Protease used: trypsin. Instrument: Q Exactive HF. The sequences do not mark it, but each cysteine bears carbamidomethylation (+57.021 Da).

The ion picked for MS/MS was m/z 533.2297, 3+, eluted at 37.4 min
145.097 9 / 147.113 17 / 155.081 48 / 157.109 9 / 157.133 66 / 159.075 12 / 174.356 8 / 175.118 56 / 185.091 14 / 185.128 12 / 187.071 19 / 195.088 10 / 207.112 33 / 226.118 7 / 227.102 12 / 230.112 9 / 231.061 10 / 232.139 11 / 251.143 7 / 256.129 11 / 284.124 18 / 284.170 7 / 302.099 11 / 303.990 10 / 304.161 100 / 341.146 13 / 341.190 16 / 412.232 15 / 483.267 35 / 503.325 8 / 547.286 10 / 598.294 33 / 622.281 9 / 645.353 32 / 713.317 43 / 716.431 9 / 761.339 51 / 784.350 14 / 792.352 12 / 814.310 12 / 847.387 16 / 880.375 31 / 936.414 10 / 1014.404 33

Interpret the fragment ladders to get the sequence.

Precursor neutral mass is 1596.667 Da (m/z 533.2297, charge state 3+).

Series: y; read from: C-terminus; start: water plus a proton (19.018):
y1 147.113: +128.095 = K
y2 284.170: +137.057 = H
y3 341.190: +57.020 = G
y4 412.232: +71.042 = A
y5 483.267: +71.035 = A
y6 598.294: +115.027 = D
y7 713.317: +115.023 = D
y8 784.350: +71.033 = A
y10 1014.404: +230.054 = perhaps D + D
The gap from the last y ion to the whole peptide (MH+) is 583.27, which corresponds to unidentified residues

Starting from a proton (1.007), the b series reads from the N-terminus:
b2 155.081: +154.074 = possibly G + P
b3 284.124: +129.043 = E
b ion 814.310: +530.186 = unidentified residues

Given the precursor mass, the b ion at 284.124 and the y ion at 1014.404 break bonds that are 300.15 apart: unidentified residues

These steps get as far as <154.074>E<300.15><230.054>ADDAAGHK, leaving the gaps open.

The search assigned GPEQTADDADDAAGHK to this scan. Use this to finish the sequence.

154.074: GP, 154.074 by calculation
300.15: QTA, 300.143 by calculation
230.054: DD, 230.054 by calculation
Total: 1596.665 Da calculated, 1596.667 Da from the precursor.

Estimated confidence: confident
Matched peaks:
y1	147.113
b2	155.081
a3	256.129
b3	284.124
y2	284.170
internal ADD	302.099
y3	341.190
y4	412.232
y5	483.267
y6	598.294
y7	713.317
y8	784.350
b8	814.310
y10	1014.404